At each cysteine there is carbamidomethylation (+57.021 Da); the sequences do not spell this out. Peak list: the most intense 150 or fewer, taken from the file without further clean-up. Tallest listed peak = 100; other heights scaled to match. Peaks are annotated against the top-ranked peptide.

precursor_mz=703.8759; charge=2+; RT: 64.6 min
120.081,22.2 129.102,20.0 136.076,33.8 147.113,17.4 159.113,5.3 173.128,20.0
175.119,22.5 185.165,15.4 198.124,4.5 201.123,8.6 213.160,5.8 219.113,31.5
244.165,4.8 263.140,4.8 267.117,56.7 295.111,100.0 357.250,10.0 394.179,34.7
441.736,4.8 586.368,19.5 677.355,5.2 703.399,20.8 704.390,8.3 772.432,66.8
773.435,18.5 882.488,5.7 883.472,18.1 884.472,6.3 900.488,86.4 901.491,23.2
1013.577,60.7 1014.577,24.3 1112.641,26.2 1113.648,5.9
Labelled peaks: 175.119 y1, 586.368 y6, 772.432 y8, 900.488 y9, 1013.577 y10, 1112.641 y11, 295.111 b2, 394.179 b3, 883.472 y9-NH3, 267.117 a2, 185.165 internal-VI-CO, 213.160 internal-VI, 136.076 imm(Y), 773.435 y8 13C, 884.472 y9-NH3 13C, 901.491 y9 13C, 1014.577 y10 13C, 1113.648 y11 13C
Call: YMVIQGEAGAVIR
How sure: 99%
PTMs: none
Monoisotopic mass: 1405.7388 Da
Precursor mass error: -1.1 ppm
Explained intensity: 76%
Protein: Profilin (LOC543830, Q8VWR0)
Residues: 72-84
Taxon: Solanum lycopersicum
Order not shown by the fragments: Y1-M2, G6-E7, A8-I12

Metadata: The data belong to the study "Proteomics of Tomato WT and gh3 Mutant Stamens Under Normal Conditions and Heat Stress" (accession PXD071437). Sample from Solanum lycopersicum. Recorded for this sample: strain: Micro-Tom; material: stamens from 10 mm floral buds. Proteins were subjected to digestion with trypsin. MS/MS acquired on Q Exactive.